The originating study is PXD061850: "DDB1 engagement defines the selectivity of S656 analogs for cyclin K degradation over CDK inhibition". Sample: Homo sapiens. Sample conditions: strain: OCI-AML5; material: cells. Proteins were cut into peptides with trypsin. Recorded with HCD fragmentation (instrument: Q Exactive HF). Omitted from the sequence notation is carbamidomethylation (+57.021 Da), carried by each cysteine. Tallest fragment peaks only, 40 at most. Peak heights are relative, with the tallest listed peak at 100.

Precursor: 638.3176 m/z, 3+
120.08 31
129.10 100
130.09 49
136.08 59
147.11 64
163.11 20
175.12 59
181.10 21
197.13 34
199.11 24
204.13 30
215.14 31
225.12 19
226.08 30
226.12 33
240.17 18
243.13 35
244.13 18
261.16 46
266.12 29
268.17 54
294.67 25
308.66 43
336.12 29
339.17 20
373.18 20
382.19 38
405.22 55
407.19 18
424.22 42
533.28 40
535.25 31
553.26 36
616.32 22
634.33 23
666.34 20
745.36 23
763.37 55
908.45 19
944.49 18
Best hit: (+26.02)-LQHQTELENQLEYNK, probability 90%
Calculated monoisotopic mass: 1911.9327 Da
Share of listed intensity explained: 73%
From protein: Serine/threonine-protein kinase TAO3 (TAOK3, Q9H2K8)
Location: 677-691
Protein's organism: Homo sapiens
Neutral mass: 1911.931 Da
Residues the ladder does not order: L1-Q2, L7-E8, N9-Q10
Peak labels:
  129.10 y1-H2O
  130.09 y1-NH3
  136.08 immonium Y
  147.11 y1
  215.14 int(EL-CO)
  225.12 int(EL-H2O)
  240.17 a2
  243.13 int(EL)
  244.13 y2-NH3
  261.16 y2
  266.12 int(QH)
  268.17 b2
  308.66 b5-H2O++
  373.18 b6-H2O++
  382.19 b6++
  405.22 b3
  407.19 y3-NH3
  424.22 y3
  533.28 b4
  535.25 y4-H2O
  553.26 y4
  616.32 b5-H2O
  634.33 b5
  666.34 y5
  745.36 b12++
  763.37 b6
  908.45 y7